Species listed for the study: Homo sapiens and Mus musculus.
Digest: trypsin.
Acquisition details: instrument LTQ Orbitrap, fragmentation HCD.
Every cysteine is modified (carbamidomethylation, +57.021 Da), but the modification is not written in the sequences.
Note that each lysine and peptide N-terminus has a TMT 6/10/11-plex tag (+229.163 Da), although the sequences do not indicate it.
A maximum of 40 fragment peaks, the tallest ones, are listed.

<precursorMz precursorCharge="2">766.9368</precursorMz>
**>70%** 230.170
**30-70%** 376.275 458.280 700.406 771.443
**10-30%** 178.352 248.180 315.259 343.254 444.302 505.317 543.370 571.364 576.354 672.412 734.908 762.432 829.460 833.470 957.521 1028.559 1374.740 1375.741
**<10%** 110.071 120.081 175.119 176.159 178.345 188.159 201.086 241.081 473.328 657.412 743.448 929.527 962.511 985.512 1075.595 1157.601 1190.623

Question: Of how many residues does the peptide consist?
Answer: 9 residues long.

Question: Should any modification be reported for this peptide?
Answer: Modifications to report: none.

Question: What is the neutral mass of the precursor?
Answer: It is 1531.859 Da, since (m/z − 1.00728) × 2 gives that value.

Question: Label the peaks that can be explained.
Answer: y1 +K 376.275 | y2 +E 505.317 | y3 +A 576.354 | y4 +W 762.432 | y5 +A 833.470 | y6 +E 962.511 | y7 +L 1075.595 | y8 +D 1190.623 | b1 +L 343.254 | b2 +D 458.280 | b3 +L 571.364 | b4 +E 700.406 | b5 +A 771.443 | b6 +W 957.521 | b7 +A 1028.559 | b8 +E 1157.601 | a1 315.259 | a3 543.370 | a4 672.412 | a5 743.448 | a6 929.527 | internal EA 201.086 | intact tag 230.170

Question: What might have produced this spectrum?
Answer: LDLEAWAEK
Assignment confidence: firm
Other candidates: none